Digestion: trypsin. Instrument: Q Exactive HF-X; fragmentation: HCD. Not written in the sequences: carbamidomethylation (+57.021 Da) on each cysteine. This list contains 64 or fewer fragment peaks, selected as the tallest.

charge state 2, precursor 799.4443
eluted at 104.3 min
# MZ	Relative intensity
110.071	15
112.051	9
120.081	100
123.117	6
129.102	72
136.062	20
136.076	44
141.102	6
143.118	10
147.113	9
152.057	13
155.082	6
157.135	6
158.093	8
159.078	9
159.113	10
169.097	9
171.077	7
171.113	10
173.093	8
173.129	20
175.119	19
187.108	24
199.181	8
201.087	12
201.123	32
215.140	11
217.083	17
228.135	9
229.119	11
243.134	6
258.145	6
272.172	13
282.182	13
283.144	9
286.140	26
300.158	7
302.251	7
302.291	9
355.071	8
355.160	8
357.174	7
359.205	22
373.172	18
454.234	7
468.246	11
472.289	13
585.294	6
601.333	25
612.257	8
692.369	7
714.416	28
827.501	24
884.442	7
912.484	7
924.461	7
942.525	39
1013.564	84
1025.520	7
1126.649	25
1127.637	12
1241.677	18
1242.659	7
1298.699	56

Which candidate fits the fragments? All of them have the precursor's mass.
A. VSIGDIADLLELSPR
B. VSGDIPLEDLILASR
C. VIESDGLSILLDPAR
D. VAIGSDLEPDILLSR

Answer: A, VSIGDIADLLELSPR. Counting the matched b and y ions gives 13 for A, 3 for B, 1 for C and 3 for D.

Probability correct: 0.99
Assigned peaks: [(158.09, "y(1)-NH3"), (159.11, "a(2)"), (169.10, "b(2)-H2O"), (175.12, "y(1)"), (187.11, "b(2)"), (258.15, "SIG internal"), (272.17, "y(2)"), (282.18, "b(3)-H2O"), (286.14, "IGD internal"), (300.16, "DIA internal"), (359.21, "y(3)"), (373.17, "SIGD internal"), (454.23, "b(5)-H2O"), (472.29, "y(4)"), (601.33, "y(5)"), (714.42, "y(6)"), (827.50, "y(7)"), (942.53, "y(8)"), (1013.56, "y(9)"), (1126.65, "y(10)"), (1241.68, "y(11)"), (1298.70, "y(12)")]